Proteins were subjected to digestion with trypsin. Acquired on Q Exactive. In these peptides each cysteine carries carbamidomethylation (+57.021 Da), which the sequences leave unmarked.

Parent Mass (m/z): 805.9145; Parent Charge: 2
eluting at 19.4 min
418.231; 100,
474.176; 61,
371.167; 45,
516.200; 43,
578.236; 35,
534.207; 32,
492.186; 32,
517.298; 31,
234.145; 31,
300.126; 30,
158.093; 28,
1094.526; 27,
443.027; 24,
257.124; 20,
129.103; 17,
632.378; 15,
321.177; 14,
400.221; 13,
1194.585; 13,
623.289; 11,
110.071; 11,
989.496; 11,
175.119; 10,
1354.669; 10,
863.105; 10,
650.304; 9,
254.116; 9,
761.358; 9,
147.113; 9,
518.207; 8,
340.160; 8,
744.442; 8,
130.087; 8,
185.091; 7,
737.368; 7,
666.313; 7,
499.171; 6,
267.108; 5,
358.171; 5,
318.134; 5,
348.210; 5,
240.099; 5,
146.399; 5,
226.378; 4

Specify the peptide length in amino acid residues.
16 residues in total.

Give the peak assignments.
110.071	imm H
129.103	y1-H2O
130.087	y1-NH3
147.113	y1
158.093	a2
185.091	internal PS
234.145	y2
240.099	b3-NH3
257.124	b3
267.108	internal HE
321.177	y3
340.160	b4-H2O
358.171	b4
400.221	y4-H2O
418.231	y4
517.298	y5
623.289	b7
1094.526	b11

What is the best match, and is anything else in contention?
{"NAATAGHEKVDVPSSK": "99%"}